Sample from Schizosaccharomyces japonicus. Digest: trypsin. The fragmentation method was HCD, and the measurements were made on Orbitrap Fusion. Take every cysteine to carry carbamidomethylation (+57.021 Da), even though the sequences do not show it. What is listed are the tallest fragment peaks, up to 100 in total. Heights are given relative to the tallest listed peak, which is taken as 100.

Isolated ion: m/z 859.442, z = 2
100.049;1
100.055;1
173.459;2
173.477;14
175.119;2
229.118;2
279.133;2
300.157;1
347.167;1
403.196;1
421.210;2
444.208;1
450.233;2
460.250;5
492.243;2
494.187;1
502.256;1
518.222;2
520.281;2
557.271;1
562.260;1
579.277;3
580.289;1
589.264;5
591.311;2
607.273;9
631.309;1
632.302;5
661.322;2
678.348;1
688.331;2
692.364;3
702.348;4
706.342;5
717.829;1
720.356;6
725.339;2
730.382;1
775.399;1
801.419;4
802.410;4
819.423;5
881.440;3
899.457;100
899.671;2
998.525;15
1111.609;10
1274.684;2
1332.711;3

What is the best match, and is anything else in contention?
1. LDASGYLVPGIGDIGDR: high

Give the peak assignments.
175.12,y1
229.12,b2
300.16,b3
347.17,y3
421.21,SGYL internal
444.21,b5
450.23,y9^2+
460.25,y4
557.27,y5-H2O
579.28,a6
589.26,b6-H2O
607.27,b6
632.30,y6
692.36,a7
702.35,b7-H2O
720.36,b7
801.42,b8-H2O
802.41,y8
819.42,b8
881.44,y9-H2O
899.46,y9
998.53,y10
1111.61,y11
1274.68,y12